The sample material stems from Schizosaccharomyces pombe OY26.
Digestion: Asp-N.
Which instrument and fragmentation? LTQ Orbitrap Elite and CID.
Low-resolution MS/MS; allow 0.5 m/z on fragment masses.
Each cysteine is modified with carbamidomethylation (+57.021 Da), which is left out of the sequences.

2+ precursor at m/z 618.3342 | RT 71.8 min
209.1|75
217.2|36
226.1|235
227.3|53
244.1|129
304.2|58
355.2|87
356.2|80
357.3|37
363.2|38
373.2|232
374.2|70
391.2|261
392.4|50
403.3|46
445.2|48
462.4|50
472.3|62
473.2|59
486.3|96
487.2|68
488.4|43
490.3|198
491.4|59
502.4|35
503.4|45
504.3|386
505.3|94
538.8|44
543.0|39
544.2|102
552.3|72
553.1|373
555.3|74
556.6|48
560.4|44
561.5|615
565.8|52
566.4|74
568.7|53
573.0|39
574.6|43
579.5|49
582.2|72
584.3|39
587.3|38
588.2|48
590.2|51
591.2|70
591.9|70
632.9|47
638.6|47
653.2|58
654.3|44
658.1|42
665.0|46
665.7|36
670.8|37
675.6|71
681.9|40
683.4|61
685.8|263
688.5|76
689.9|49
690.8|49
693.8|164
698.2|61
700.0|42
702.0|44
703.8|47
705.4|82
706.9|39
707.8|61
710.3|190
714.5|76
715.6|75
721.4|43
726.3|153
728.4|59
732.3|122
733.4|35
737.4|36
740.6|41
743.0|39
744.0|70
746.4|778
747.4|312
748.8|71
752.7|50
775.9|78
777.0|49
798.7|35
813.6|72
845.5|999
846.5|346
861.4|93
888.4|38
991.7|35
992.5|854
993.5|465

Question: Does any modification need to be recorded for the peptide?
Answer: None to report.

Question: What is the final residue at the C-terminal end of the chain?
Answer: Leucine or isoleucine, i.e. L/I.

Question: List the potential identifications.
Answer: DKFVEIRSEL
Probability: 0.99
Other candidates: none in contention

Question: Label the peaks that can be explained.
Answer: {"845.5": "y7", "992.5": "y8", "746.4": "y6", "993.5": "y8 13C", "504.3": "y4", "553.1": "b9^2", "846.5": "y7 13C", "747.4": "y6 13C", "391.2": "b3", "226.1": "b2-H2O", "373.2": "b3-H2O", "490.3": "b4", "244.1": "b2", "732.3": "b6", "486.3": "y4-H2O", "505.3": "y4 13C", "491.4": "b4 13C", "392.4": "b3 13C", "363.2": "a3", "888.4": "b7", "733.4": "b6 13C"}